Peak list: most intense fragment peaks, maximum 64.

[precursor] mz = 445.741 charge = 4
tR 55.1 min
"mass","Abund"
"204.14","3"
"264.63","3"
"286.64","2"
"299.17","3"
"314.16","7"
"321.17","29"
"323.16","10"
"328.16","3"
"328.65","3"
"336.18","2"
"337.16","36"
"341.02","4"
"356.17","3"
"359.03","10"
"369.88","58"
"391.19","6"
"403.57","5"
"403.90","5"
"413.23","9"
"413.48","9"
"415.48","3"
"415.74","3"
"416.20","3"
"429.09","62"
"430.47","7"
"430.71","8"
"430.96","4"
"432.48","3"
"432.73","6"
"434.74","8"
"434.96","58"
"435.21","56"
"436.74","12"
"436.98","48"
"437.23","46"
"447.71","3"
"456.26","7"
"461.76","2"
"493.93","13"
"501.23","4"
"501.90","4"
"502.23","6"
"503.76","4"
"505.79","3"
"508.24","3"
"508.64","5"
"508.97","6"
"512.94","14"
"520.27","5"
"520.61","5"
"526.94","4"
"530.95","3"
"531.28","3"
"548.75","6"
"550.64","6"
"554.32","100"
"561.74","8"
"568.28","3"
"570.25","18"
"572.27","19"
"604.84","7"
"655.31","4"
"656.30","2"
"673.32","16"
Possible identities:
1. K(carb)AEEATPVTALRHEGK (very low, 35%)
Precursor neutral mass: 1778.935 Da
Peaks accounted for:
204.14 → y2
286.64 → b5++
328.16 → b6-H2O++
328.65 → b6-NH3++
337.16 → b6++
369.88 → y10+++
403.57 → y11+++
403.90 → y11+++ isotope
456.26 → y8++
501.23 → b4
505.79 → y9++
554.32 → y10++
572.27 → b5
604.84 → y11++
655.31 → b6-H2O
673.32 → b6

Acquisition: Sample from Mus musculus. Conditions of this sample: run type: fraction series; strain: C57BL/6; material: cerebellum; extract: synaptosome fraction; treatment: DSSO cross-linking; fraction: SCX fraction 19. The protease used was trypsin. Precursors were fragmented using CID; instrument: LTQ Orbitrap Elite.